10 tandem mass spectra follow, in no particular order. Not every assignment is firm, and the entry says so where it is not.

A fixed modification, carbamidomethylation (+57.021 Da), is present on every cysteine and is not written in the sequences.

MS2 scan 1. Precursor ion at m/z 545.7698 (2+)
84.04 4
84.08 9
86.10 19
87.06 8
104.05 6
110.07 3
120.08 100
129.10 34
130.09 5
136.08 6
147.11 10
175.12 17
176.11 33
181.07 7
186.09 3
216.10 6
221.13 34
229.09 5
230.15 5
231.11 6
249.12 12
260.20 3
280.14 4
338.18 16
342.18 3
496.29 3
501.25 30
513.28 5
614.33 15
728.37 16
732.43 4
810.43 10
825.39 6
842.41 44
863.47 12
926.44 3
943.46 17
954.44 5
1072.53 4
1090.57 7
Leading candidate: FTNNLYYR
Estimated probability: 0.99
Calculated monoisotopic mass: 1089.5243 Da | Protein: Tudor domain-containing protein (NEMVEDRAFT_v1g248415, A7T0X8)
Ion assignments: y1 at 175.12, y2 at 338.18, y3 at 501.25, y4 at 614.33, y5 at 728.37, y6 at 842.41, y7 at 943.46, b2 at 249.12, y6-NH3 at 825.39, y7-NH3 at 926.44, b2-H2O at 231.11, a2 at 221.13, int(TN) at 216.10, int(NN) at 229.09, int(NNL) at 342.18, L/I immonium at 86.10, N immonium at 87.06, F immonium at 120.08, Y immonium at 136.08

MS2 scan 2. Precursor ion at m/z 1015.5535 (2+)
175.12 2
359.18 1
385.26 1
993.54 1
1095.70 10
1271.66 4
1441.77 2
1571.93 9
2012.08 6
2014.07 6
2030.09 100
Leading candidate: NTQDFTIDAITGVIRPIR
Estimated probability: 0.60
Ion assignments: y1 at 175.12, y3 at 385.26, y10 at 1095.70, y14 at 1571.93, p at 2030.09

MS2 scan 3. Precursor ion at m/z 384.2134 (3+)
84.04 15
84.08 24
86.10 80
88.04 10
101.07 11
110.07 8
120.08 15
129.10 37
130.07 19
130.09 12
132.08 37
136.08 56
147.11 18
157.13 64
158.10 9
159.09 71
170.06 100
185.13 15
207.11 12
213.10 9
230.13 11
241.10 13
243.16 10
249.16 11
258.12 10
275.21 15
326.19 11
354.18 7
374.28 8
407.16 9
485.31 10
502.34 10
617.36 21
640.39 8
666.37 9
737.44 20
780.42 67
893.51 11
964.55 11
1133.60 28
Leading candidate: WAIYDQVKK
Estimated probability: 0.99
Calculated monoisotopic mass: 1149.6182 Da | Protein: Uncharacterized protein (NEMVEDRAFT_v1g246312, A7SN52)
Ion assignments: y1 at 147.11, y2 at 275.21, y3 at 374.28, y4 at 502.34, y5 at 617.36, y6 at 780.42, y7 at 893.51, y8 at 964.55, b2 at 258.12, y1-H2O at 129.10, y1-NH3 at 130.09, y4-NH3 at 485.31, y4-NH3^2 at 243.16, a2 at 230.13, int(AI-CO) at 157.13, int(AI) at 185.13, int(YDQ) at 407.16, Q-NH3 immonium at 84.04, K-NH3 immonium at 84.08, L/I immonium at 86.10, D immonium at 88.04, Q immonium at 101.07, Y immonium at 136.08, W immonium at 159.09

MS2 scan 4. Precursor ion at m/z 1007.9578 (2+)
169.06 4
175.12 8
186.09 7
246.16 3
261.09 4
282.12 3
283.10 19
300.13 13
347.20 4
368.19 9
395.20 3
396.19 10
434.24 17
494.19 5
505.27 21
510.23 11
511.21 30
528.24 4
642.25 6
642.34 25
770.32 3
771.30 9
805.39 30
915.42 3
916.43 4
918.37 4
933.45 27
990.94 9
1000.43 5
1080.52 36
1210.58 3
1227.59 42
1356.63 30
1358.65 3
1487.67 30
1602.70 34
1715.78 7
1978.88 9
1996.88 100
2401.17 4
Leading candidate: QGNLDMEFFQYHASTAR
Estimated probability: 0.99
Calculated monoisotopic mass: 2013.9003 Da | Protein: Uncharacterized protein (NEMVEDRAFT_v1g243450, A7S7W7)
Ion assignments: y1 at 175.12, y2 at 246.16, y3 at 347.20, y4 at 434.24, y5 at 505.27, y6 at 642.34, y7 at 805.39, y8 at 933.45, y9 at 1080.52, y10 at 1227.59, y11 at 1356.63, y12 at 1487.67, y13 at 1602.70, y14 at 1715.78, y15^2 at 915.42, b2 at 186.09, b3 at 300.13, b5 at 528.24, y8-NH3 at 916.43, b2-NH3 at 169.06, b3-H2O at 282.12, b3-NH3 at 283.10, b4-H2O at 395.20, b4-NH3 at 396.19, b5-H2O at 510.23, b5-NH3 at 511.21, b6-NH3 at 642.25, b7-H2O at 770.32, b7-NH3 at 771.30, b8-NH3 at 918.37, int(ME) at 261.09

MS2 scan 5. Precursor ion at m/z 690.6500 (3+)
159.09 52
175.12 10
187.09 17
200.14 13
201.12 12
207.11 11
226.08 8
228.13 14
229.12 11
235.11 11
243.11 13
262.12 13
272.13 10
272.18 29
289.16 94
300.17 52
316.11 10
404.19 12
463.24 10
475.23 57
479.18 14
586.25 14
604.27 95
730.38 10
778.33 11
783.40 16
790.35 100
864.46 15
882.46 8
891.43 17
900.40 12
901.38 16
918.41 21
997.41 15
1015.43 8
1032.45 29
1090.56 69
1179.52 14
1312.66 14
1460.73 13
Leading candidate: LWYAEDLFNQWEADNR
Estimated probability: 0.99
Calculated monoisotopic mass: 2068.9279 Da | Protein: Uncharacterized protein (NEMVEDRAFT_v1g245862, A7SKF1)
Ion assignments: y1 at 175.12, y2 at 289.16, y3 at 404.19, y4 at 475.23, y5 at 604.27, y6 at 790.35, y7 at 918.41, y8 at 1032.45, y9 at 1179.52, b2 at 300.17, b3 at 463.24, b7 at 891.43, y2-NH3 at 272.13, y5-H2O at 586.25, y7-H2O at 900.40, y7-NH3 at 901.38, y8-NH3 at 1015.43, a2 at 272.18, int(DL-CO) at 201.12, int(YA-CO) at 207.11, int(DL) at 229.12, int(YA) at 235.11, int(NQ) at 243.11, int(FN) at 262.12, int(AED) at 316.11, int(YAED) at 479.18, W immonium at 159.09

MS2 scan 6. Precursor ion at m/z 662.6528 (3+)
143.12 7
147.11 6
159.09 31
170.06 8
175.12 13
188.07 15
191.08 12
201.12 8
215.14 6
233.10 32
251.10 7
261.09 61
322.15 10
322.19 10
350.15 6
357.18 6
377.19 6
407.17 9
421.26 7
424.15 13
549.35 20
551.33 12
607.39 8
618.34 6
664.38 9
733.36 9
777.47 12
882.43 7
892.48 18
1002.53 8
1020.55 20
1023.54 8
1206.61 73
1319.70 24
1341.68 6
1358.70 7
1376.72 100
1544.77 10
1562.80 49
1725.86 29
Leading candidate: MEYWGLGEQDLDKVFR
Estimated probability: 0.99
Calculated monoisotopic mass: 1984.9353 Da | Protein: 2-oxoglutarate dehydrogenase complex component E1 (NEMVEDRAFT_v1g189628, A7SGK7)
Ion assignments: y1 at 175.12, y2 at 322.19, y3 at 421.26, y4 at 549.35, y5 at 664.38, y6 at 777.47, y7 at 892.48, y8 at 1020.55, y10 at 1206.61, y11 at 1319.70, y12 at 1376.72, y13 at 1562.80, y14 at 1725.86, b2 at 261.09, b3 at 424.15, y8-H2O at 1002.53, y12-H2O at 1358.70, y13-H2O at 1544.77, a2 at 233.10, int(YW-CO) at 322.15, int(YW) at 350.15, int(QDL) at 357.18, int(YWG) at 407.17, W immonium at 159.09

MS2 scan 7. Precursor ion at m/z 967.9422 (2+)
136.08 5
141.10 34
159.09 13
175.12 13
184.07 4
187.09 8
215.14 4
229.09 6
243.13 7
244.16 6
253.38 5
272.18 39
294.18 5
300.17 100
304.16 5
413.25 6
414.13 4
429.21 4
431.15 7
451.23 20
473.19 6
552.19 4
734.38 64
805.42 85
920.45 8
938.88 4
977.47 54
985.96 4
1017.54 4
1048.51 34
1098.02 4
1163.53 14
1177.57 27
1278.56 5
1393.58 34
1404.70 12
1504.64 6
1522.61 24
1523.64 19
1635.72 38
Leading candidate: LWLEDDDAGDAPSVFER
Estimated probability: 0.99
Calculated monoisotopic mass: 1933.8694 Da | Protein: Tetratricopeptide repeat protein 37 (NEMVEDRAFT_v1g116212, A7SF84)
Ion assignments: y1 at 175.12, y2 at 304.16, y3 at 451.23, y6 at 734.38, y7 at 805.42, y8 at 920.45, y9 at 977.47, y10 at 1048.51, y11 at 1163.53, y12 at 1278.56, y13 at 1393.58, y15 at 1635.72, b2 at 300.17, b3 at 413.25, a2 at 272.18, int(LE-CO) at 215.14, int(LE) at 243.13, int(WLE) at 429.21, int(LEDD) at 473.19, W immonium at 159.09

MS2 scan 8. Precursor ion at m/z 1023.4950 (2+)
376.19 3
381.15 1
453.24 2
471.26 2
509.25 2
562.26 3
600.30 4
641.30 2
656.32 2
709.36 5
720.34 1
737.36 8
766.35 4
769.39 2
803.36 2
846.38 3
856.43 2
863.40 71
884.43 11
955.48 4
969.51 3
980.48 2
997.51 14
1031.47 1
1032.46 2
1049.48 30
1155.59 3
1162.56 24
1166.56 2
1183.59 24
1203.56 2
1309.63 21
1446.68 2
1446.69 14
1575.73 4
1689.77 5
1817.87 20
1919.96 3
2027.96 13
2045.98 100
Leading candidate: LDKNEHFLWPGFGENSR
Estimated probability: 0.99
Calculated monoisotopic mass: 2044.9755 Da | Protein: phosphoenolpyruvate carboxykinase (GTP) (NEMVEDRAFT_v1g166166, A7S416)
Ion assignments: y3 at 376.19, y5 at 562.26, y7 at 766.35, y8 at 863.40, y9 at 1049.48, y10 at 1162.56, y11 at 1309.63, y12 at 1446.69, y13 at 1575.73, y14 at 1689.77, y15 at 1817.87, b4 at 471.26, b5 at 600.30, b6 at 737.36, b7 at 884.43, b8 at 997.51, b9 at 1183.59, y8-NH3 at 846.38, y9-H2O at 1031.47, y9-NH3 at 1032.46, b4-H2O at 453.24, b6-NH3 at 720.34, b8-NH3 at 980.48, b9-NH3 at 1166.56, a7 at 856.43, a8 at 969.51, a9 at 1155.59, p at 2045.98, int(NEH) at 381.15, int(KNEH) at 509.25

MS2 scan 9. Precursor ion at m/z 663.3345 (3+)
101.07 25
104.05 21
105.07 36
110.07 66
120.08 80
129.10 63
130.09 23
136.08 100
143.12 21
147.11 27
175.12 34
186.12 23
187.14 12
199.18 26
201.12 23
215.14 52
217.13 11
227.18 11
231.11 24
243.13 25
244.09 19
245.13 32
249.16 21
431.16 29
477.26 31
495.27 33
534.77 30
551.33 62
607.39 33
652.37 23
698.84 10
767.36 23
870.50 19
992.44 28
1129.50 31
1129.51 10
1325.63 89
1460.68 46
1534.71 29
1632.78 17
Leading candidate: ELLVAGYLHGDEMTINGR
Estimated probability: 0.90
Calculated monoisotopic mass: 1986.9833 Da | Protein: dihydroxy-acid dehydratase (NEMVEDRAFT_v1g239399, A7RMM9)
Ion assignments: y1 at 175.12, y9 at 992.44, y10 at 1129.50, y14^2 at 767.36, y15 at 1632.78, b2 at 243.13, a2 at 215.14, M immonium at 104.05, H immonium at 110.07, Y immonium at 136.08

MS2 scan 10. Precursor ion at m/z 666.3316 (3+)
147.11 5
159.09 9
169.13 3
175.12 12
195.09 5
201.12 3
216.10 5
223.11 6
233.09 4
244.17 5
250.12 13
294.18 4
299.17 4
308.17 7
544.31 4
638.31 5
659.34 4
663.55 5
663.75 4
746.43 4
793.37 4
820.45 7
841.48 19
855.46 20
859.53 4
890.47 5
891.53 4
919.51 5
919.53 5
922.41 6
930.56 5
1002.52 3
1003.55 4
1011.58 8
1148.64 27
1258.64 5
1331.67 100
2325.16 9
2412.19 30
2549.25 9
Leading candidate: NYFNSIGAQFPVDGDKPK
Estimated probability: 0.90
Calculated monoisotopic mass: 1995.9690 Da | Protein: Prenylcysteine lyase domain-containing protein (NEMVEDRAFT_v1g22904, A7S5I0)
Ion assignments: y1 at 147.11, y2 at 244.17, y5 at 544.31, y6 at 659.34, y8 at 855.46, y9 at 1002.52, y12 at 1258.64, a2 at 250.12

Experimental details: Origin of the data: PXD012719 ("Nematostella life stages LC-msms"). The material is from Nematostella vectensis. The digest was prepared with trypsin. Instrument = Q Exactive. Peaks come from MaxQuant's processed lists, in which most multiply charged fragments are given as 1+.